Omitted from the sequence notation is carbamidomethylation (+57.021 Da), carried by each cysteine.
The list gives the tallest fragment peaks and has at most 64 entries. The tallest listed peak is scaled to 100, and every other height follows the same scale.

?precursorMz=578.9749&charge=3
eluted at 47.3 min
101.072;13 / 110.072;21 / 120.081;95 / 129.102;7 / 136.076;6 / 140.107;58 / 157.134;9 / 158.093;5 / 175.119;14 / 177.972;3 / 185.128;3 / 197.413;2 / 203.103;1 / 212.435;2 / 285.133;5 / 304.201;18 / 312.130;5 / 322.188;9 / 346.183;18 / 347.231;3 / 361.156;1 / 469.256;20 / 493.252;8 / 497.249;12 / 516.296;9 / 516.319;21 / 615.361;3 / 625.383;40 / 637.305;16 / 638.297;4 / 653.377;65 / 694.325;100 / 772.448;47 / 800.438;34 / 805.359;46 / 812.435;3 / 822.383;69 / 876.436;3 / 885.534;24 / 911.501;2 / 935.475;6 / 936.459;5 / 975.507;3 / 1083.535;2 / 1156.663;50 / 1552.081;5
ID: (prop)-KFK(prop)HFIQGGSFGNR (prob. 50%); else K(prop)FK(prop)HFIQGGSFGNR (prob. 40%)
Neutral mass: 1733.903 Da
Peak identities, assuming the first: 101.07 -> immonium Q; 110.07 -> immonium H; 120.08 -> immonium F; 157.13 -> a1; 158.09 -> y1-NH3; 175.12 -> y1; 185.13 -> b1; 285.13 -> internal HF; 304.20 -> a2; 322.19 -> internal K(prop)H; 346.18 -> y3; 469.26 -> internal FK(prop)H; 493.25 -> y4; 516.32 -> b3; 625.38 -> a4; 637.31 -> y6; 653.38 -> b4; 694.33 -> y7; 772.45 -> a5; 800.44 -> b5; 805.36 -> y8-NH3; 822.38 -> y8; 935.48 -> y9

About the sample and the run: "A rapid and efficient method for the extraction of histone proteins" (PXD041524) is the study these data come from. The sample was taken from Saccharomyces cerevisiae. The proteins were cleaved with trypsin. The mass spectrometer used for acquisition was Q Exactive HF.